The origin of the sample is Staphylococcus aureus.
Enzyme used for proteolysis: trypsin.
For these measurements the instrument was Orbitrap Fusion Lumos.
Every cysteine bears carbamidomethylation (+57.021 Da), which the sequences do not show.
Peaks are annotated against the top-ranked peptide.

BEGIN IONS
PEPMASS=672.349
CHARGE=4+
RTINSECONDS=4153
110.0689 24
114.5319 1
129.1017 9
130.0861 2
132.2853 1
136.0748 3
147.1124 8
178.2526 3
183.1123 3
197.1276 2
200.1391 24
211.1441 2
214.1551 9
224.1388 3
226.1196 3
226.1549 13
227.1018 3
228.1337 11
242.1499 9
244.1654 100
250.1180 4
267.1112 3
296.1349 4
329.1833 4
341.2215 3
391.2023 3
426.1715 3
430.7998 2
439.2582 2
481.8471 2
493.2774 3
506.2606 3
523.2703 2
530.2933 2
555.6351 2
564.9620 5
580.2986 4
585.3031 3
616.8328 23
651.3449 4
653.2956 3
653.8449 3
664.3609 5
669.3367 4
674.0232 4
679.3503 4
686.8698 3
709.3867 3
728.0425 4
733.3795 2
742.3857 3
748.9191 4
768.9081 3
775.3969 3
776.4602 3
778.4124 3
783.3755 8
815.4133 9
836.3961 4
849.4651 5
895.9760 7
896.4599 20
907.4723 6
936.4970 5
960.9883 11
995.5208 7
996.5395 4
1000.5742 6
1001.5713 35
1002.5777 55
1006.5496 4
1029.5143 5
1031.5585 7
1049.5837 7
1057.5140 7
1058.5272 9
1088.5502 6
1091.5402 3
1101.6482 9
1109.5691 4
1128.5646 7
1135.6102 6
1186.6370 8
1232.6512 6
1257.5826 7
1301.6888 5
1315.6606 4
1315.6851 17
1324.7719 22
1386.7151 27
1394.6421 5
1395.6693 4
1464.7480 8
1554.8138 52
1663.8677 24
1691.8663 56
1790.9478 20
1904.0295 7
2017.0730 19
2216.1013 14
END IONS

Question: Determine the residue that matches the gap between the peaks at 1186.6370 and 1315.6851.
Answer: The spacing comes out at 129.0481. That corresponds to glutamate (E), residue mass 129.0426.

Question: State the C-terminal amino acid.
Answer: K = lysine.

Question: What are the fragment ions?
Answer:
  147.1124 y1 +K
  244.1654 y2 +P
  506.2606 y4 +FD
  669.3367 y5 +Y
  783.3755 y6 +N
  896.4599 y7 +L
  995.5208 y8 +V
  228.1337 b2 +NL
  329.1833 b3 +T
  523.2703 b5 +GH
  580.2986 b6 +G
  679.3503 b7 +V
  849.4651 b9 +GL
  936.4970 b10 +S
  1049.5837 b11 +L
  1186.6370 b12 +H
  1315.6851 b13 +E
  1386.7151 b14 +A
  742.3857 b15^2 +P
  1554.8138 b16 +A
  1691.8663 b17 +H
  1790.9478 b18 +V
  895.9760 b18^2
  1904.0295 b19 +L
  129.1017 y1-H2O
  130.0861 y1-NH3
  226.1549 y2-H2O
  1031.5585 b11-H2O
  585.3031 b12-NH3^2
  733.3795 b15-H2O^2
  768.9081 b16-H2O^2
  200.1391 a2
  1663.8677 a17
  267.1112 internal-HE
  296.1349 internal-TGH
  391.2023 internal-LNY
  426.1715 internal-YFD
  110.0689 immonium H
  136.0748 immonium Y

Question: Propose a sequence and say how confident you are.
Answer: NLTGHGVGLSLHEAPAHVLNYFDPK
Posterior probability: 99%